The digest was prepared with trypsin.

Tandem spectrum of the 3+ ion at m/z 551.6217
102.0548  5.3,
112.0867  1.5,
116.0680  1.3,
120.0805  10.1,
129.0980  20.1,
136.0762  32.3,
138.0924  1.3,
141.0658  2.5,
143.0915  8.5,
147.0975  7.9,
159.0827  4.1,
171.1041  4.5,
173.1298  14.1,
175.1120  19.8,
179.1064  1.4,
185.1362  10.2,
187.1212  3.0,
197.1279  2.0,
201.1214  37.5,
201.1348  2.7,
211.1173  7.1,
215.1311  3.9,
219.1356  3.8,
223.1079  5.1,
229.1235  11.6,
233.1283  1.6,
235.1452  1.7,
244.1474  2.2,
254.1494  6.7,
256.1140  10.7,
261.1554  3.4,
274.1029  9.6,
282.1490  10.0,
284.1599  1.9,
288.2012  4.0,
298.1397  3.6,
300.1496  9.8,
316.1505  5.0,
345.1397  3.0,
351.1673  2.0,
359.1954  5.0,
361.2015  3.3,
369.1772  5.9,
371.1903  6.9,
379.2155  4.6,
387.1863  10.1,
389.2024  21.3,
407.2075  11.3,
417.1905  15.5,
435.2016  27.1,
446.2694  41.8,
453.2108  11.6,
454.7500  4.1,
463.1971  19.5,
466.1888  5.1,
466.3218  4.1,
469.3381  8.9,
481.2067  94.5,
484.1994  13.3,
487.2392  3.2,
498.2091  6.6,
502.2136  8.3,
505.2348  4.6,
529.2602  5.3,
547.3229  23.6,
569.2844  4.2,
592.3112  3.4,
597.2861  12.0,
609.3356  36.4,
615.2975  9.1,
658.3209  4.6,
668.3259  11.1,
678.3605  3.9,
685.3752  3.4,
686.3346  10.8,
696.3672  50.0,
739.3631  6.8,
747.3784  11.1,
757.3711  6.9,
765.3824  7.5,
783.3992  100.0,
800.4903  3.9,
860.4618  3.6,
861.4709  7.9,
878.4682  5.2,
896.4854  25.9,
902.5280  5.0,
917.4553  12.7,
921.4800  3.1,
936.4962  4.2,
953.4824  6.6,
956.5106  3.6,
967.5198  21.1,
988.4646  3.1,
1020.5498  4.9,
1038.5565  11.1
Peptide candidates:
* EVASDIAALSSYGTIR (99%)
PTMs: none
Elemental formula: C71H117N19O26
Calculated monoisotopic mass: 1651.8417 Da
Mass error: +0.9 ppm
Bonds covered: 10 of 15
Specificity: one end was not made by the enzyme
Peak assignments: 102.0548 = a1; 112.0867 = R-17 immonium; 136.0762 = Y immonium; 201.1214 = a2; 274.1029 = int ASD; 288.2012 = y2; 298.1397 = int SDI-18; 316.1505 = int SDI; 369.1772 = b4-18; 371.1903 = int DIAA; 387.1863 = b4; 446.2694 = y4; 484.1994 = b5-18; 502.2136 = b5; 592.3112 = y5-17; 597.2861 = b6-18; 609.3356 = y5; 615.2975 = b6; 668.3259 = b7-18; 678.3605 = y6-18; 686.3346 = b7; 696.3672 = y6; 739.3631 = b8-18; 757.3711 = b8; 765.3824 = y7-18; 783.3992 = y7; 878.4682 = y8-18; 896.4854 = y8; 967.5198 = y9; 1020.5498 = y10-18; 1038.5565 = y10